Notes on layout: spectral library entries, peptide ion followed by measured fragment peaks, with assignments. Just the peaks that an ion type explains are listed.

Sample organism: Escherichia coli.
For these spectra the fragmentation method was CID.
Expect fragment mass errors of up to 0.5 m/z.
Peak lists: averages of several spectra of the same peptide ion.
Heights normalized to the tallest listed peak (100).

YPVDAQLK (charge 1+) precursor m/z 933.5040
459.30 39 <y4+>
460.30 6 <y4+ iso1>
475.20 13 <b4+>
476.40 5 <b4+ iso1>
546.20 9 <b5+>
574.30 36 <y5+>
575.30 7 <y5+ iso1>
656.30 9 <b6-H2O+>
673.50 11 <y6+>
674.30 34 <b6+>
759.30 16 <a7+>
769.40 20 <b7-H2O+>
770.40 23 <y7+>
771.30 5 <y7+ iso1>
787.30 37 <b7+>
788.30 11 <b7+ iso1>
915.40 100 <parent-H2O+>
Reliability: 0.99

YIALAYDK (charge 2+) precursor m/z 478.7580
249.20 32 <a2+>
277.20 19 <b2+>
348.30 7 <b3+>
425.20 5 <y3+>
433.40 4 <a4+>
496.30 8 <y4+>
497.30 2 <y4+ iso1>
609.30 12 <y5+>
610.30 2 <y5+ iso1>
680.40 100 <y6+>
681.40 23 <y6+ iso1>
793.50 3 <y7+>
Reliability: 0.99